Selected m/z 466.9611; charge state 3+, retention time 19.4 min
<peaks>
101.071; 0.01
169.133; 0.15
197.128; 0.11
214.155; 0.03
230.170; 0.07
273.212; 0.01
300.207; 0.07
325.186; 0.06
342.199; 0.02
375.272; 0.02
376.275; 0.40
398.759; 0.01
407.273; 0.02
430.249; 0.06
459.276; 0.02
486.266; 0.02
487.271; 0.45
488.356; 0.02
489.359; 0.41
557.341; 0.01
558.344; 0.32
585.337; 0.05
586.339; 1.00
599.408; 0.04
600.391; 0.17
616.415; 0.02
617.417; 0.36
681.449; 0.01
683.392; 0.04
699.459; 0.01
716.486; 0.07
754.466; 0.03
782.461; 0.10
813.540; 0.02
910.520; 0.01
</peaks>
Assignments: 376.275 is y1, 489.359 is y2, 617.417 is y3, 716.486 is y4, 813.540 is y5, 407.273 is y5²⁺, 430.249 is b2, 487.271 is b3, 586.339 is b4, 683.392 is b5, 782.461 is b6, 910.520 is b7, 599.408 is y3-H2O, 600.391 is y3-NH3, 699.459 is y4-NH3, 398.759 is y5-NH3²⁺, 273.212 is a1, 459.276 is a3, 558.344 is a4, 754.466 is a6, 169.133 is internal VP-CO, 197.128 is internal VP, 325.186 is internal PVQ, 101.071 is immonium Q, 230.170 is tag ion
Suggested sequence: (+229.16)-AEGVPVQLK(+229.16)
Conf.: high, 99%
PTMs: a TMT 6/10/11-plex tag on the N-terminus and a TMT 6/10/11-plex tag on K9 | Precursor mass error: -2.4 ppm | Backbone bonds with an ion: 7 of 8 | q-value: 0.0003 | Species: Chaetomium thermophilum

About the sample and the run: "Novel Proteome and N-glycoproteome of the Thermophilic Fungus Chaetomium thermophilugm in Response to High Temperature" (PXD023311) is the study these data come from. Taxonomy: Thermochaetoides thermophila. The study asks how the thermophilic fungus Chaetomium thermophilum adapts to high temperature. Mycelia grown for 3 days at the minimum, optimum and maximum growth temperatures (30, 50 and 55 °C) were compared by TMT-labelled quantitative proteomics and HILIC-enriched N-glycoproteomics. Recorded for this sample: strain: CGMCC 3.17990; material: mycelium; medium: CCM medium; time: 3 days growth; temperature: 30, 50 and 55 °C mixed in one TMT set; fraction: 8. Digestion of the proteins employed trypsin. Precursors were fragmented using HCD; instrument: Q Exactive Plus.